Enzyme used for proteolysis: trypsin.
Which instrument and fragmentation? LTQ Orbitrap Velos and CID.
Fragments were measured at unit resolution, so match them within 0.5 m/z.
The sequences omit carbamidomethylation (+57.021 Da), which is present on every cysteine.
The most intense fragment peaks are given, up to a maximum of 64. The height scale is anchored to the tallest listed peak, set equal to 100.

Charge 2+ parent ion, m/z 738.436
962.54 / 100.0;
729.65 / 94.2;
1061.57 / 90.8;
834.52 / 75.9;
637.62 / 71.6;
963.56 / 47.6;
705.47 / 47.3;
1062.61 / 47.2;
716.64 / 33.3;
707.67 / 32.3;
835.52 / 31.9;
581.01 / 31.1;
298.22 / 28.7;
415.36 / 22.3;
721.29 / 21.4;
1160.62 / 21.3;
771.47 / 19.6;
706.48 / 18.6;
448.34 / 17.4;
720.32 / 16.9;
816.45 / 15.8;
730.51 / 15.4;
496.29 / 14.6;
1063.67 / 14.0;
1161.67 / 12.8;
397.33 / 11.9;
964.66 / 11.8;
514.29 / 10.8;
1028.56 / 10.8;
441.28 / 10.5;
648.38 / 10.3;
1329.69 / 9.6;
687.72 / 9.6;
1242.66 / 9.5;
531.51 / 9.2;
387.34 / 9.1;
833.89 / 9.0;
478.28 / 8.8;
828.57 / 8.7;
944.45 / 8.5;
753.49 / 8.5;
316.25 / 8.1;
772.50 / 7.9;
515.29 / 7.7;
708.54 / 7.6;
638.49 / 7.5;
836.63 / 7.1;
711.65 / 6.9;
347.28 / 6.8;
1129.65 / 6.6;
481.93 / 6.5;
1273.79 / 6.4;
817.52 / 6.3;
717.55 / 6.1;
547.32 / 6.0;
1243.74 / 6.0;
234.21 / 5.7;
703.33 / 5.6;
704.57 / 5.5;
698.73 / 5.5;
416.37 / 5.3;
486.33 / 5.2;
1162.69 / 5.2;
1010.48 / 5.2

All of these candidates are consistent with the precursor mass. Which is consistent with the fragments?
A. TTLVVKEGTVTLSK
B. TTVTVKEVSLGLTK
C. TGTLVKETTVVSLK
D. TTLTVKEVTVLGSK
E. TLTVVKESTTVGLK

Option A. Matches among the b and y ions: 26 for A, 6 for B, 7 for C, 12 for D and 15 for E.

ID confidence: 0.99
Fragment matches: [(234.21, "y2"), (298.22, "b3-H2O"), (316.25, "b3"), (347.28, "y3"), (387.34, "a4"), (397.33, "b4-H2O"), (415.36, "b4"), (416.37, "b4 M+1"), (448.34, "y4"), (481.93, "y9(2+)"), (486.33, "a5"), (496.29, "b5-H2O"), (514.29, "b5"), (531.51, "y10(2+)"), (547.32, "y5"), (581.01, "y11(2+)"), (637.62, "y12(2+)"), (648.38, "y6"), (705.47, "y7"), (706.48, "y7 M+1"), (729.65, "prec-H2O(2+)"), (753.49, "b7-H2O"), (771.47, "b7"), (772.50, "b7 M+1"), (816.45, "y8-H2O"), (828.57, "b8"), (834.52, "y8"), (835.52, "y8 M+1"), (962.54, "y9"), (963.56, "y9 M+1"), (1010.48, "b10-H2O"), (1028.56, "b10"), (1061.57, "y10"), (1062.61, "y10 M+1"), (1129.65, "b11"), (1160.62, "y11"), (1161.67, "y11 M+1"), (1242.66, "b12"), (1243.74, "b12 M+1"), (1273.79, "y12"), (1329.69, "b13")]